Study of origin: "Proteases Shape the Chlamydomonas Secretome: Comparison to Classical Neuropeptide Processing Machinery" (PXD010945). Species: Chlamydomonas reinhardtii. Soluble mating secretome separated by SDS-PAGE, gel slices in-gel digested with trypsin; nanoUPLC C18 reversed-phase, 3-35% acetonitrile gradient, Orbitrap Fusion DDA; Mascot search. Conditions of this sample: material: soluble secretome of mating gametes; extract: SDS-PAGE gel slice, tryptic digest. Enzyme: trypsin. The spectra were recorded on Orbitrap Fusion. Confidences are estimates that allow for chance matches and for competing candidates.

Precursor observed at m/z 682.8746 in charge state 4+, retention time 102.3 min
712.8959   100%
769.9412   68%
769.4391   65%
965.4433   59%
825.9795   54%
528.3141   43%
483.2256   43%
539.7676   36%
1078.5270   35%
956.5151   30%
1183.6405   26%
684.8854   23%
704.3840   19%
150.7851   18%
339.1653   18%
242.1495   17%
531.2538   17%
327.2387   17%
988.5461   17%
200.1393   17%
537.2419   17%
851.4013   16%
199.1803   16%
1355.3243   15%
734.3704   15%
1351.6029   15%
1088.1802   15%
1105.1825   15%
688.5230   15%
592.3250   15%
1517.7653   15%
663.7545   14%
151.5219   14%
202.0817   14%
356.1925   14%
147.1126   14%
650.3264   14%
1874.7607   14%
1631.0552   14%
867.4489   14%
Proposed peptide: GHLDNISNNLLIGAINIENGKPNAVK
Est. probability: 0.90
Theoretical neutral mass: 2727.4668 Da | Mass error: +0.9 ppm | Intensity explained: 71% | Bond coverage: 11 of 25 | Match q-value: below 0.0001 | Source protein: Aconitate hydratase, mitochondrial (CHLRE_01g042750v5, A0A2K3E7I5) | Protein positions: 652-677 | Measured neutral mass: 2727.469 Da | Residues whose order the peaks leave open: G1-N5, S7-N8, G13-I15, N16-I17, E18-K21, P22-V25
Ions assigned: y1 at 147.11 | internal-SN at 202.08 | internal-IGA at 242.15 | internal-GAIN at 356.19 | b9^2 at 483.23 | y5 at 528.31 | b10-NH3^2 at 531.25 | b5 at 537.24 | b10^2 at 539.77 | y11^2 at 592.33 | b6 at 650.33 | y14-NH3^2 at 704.38 | y14^2 at 712.90 | y15^2 at 769.44 | y15^2+i at 769.94 | y16^2 at 825.98 | b8 at 851.40 | y9 at 956.52 | b9 at 965.44 | b10 at 1078.53 | y11 at 1183.64